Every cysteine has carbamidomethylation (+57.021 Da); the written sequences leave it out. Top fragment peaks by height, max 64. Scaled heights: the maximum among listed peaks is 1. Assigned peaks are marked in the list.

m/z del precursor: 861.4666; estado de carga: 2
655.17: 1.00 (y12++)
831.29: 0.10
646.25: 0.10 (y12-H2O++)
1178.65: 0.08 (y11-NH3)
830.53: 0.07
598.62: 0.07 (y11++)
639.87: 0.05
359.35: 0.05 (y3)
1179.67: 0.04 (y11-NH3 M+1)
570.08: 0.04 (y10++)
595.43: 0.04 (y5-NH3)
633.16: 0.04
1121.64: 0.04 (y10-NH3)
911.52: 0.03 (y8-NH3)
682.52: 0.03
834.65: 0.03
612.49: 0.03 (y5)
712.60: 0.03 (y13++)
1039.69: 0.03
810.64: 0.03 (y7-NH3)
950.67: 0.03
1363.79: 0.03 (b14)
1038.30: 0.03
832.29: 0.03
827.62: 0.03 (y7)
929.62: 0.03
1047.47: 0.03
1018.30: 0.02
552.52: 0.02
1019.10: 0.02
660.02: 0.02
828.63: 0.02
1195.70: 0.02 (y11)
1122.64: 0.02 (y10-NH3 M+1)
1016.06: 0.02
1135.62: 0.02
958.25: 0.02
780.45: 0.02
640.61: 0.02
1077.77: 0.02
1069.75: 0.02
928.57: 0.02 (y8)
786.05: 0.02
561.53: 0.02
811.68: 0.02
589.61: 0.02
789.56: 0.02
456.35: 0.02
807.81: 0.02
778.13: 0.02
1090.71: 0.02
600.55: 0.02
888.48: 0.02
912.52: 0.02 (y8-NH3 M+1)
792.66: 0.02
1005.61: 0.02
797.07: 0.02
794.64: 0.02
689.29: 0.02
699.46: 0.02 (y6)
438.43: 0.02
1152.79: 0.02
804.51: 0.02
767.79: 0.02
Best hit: GGALDIGPLTQSPRPSR (near certain, 99%)
Intensity explained: 61%
Bond coverage: 9 of 16
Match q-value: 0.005
Protein match: Receptor for retinol uptake STRA6 (STRA6, Q0V8E7)
Protein positions: 399-415
Neutral mass: 1720.919 Da
Stretches of unproven order: G1-L4, P8-L9, P13-R14, P15-R17

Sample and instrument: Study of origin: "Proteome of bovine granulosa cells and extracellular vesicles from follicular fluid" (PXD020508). Material from Bos taurus was analysed. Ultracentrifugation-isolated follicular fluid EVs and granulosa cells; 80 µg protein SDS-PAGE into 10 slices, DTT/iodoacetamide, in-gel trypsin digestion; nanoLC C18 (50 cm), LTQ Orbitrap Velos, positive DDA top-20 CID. The sample: material: follicular fluid extracellular vesicles; setting: small antral follicles 3-6 mm; extract: SDS-PAGE 10 bands, in-gel trypsin digest. Proteolysis was carried out with trypsin. The measurements were made on LTQ Orbitrap Velos. Expect fragment mass errors of up to 0.5 m/z.